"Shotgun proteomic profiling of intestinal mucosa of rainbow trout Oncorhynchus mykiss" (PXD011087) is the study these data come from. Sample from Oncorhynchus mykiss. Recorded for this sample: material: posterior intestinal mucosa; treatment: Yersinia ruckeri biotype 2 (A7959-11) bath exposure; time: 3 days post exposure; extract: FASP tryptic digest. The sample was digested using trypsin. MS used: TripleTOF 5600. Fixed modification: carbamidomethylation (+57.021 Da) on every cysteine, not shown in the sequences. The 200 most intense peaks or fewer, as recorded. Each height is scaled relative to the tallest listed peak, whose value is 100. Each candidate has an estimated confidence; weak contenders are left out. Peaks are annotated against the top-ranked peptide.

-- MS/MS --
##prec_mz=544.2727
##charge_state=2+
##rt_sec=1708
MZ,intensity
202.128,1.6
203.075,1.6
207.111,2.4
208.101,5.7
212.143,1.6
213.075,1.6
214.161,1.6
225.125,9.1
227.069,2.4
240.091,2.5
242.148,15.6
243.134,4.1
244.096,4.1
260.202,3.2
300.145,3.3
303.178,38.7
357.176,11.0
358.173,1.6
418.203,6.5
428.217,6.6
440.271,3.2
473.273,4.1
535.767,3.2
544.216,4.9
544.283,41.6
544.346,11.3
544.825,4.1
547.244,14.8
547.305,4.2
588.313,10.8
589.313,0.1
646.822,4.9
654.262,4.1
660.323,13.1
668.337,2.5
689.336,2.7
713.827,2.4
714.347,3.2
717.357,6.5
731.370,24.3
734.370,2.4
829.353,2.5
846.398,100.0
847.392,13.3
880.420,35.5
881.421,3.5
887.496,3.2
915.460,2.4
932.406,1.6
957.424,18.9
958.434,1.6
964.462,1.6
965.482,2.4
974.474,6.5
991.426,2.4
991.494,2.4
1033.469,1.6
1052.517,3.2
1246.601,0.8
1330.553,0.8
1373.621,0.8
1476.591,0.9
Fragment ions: 303.178: y2 | 418.203: y3 | 547.244: y4 | 660.323: y5 | 731.370: y6 | 846.398: y7 | 242.148: b2 | 357.176: b3 | 428.217: b4 | 714.347: y6-NH3 | 829.353: y7-NH3 | 957.424: y8-NH3 | 225.125: b2-NH3 | 535.767: parent-NH3²⁺ | 243.134: internal-LE | 958.434: y8-NH3+i
Suggested sequence: LQDALEDQR
Confidence: almost certain, 99%
Chemical formula: C44H74N14O18
Precursor mass error: +0.3 ppm
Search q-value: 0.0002